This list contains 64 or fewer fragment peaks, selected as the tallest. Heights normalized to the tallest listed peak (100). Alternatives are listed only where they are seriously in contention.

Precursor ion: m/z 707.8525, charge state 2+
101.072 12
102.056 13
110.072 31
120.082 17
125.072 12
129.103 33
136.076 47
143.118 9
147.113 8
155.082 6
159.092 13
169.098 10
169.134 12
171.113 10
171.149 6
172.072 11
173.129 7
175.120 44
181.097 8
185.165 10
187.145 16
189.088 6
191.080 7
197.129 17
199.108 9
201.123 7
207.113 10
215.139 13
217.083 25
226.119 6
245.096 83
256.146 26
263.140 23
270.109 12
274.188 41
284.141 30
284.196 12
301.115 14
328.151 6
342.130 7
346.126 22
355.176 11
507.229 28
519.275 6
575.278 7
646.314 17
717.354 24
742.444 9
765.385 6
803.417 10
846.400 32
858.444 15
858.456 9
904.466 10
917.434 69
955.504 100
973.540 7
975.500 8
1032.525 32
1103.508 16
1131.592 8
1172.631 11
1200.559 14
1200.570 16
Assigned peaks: 102.056 is imm(E), 159.092 is imm(W), 175.120 is y1, 187.145 is a2, 197.129 is b2-H2O, 215.139 is b2, 274.188 is y2, 284.196 is a3, 355.176 is internal PWA, 575.278 is y5, 646.314 is y6, 717.354 is y7, 846.400 is y8, 917.434 is y9, 1103.508 is y10, 1200.570 is y11
Likeliest peptide: ITPWAEAAADDVR 99%
Modifications: none
Error: +1.1 ppm
Explained intensity: 31%
Bonds covered: 9 of 12
Taxon: Streptomyces rimosus

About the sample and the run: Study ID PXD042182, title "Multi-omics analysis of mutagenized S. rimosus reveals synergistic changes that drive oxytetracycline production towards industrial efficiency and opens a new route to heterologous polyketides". The sample derives from Streptomyces rimosus subsp. rimosus. Experimental condition: material: cells. Cleavage enzyme: trypsin. MS/MS acquired on Q Exactive HF. Processing: isotope clusters collapsed and converted to charge 1; other peaks left as measured.